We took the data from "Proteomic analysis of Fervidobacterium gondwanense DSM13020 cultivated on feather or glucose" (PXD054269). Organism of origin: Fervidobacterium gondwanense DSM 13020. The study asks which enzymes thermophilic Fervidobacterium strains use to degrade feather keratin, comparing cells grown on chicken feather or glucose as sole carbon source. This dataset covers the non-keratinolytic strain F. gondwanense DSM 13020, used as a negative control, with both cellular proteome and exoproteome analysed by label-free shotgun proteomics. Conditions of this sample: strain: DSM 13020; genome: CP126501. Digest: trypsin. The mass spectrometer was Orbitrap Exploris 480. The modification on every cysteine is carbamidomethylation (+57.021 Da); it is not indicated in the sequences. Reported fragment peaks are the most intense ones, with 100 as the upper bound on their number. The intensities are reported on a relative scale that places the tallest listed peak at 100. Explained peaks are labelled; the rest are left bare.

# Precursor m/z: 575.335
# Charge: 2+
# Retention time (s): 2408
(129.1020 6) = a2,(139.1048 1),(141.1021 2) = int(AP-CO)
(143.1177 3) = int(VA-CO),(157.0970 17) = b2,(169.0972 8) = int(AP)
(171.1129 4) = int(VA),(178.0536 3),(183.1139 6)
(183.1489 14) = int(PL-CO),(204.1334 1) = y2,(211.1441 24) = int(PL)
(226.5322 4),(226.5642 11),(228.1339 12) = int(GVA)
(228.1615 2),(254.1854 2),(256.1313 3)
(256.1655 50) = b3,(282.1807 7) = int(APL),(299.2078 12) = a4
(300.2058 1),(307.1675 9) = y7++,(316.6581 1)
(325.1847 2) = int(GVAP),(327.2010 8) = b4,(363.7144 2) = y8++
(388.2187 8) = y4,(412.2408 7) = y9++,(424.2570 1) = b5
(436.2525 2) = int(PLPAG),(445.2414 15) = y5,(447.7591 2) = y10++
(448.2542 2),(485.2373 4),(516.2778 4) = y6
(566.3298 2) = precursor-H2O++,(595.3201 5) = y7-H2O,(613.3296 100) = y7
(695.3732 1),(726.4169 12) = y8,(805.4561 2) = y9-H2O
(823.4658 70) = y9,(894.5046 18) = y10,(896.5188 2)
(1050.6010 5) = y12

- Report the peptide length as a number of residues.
  It has 13 residues.

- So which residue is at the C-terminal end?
  Lysine (K)

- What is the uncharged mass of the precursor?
  The neutral mass is 1148.655 Da, from (m/z − 1.00728) × 2.

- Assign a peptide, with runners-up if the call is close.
  - VGVAPLPAGPSGK: 0.99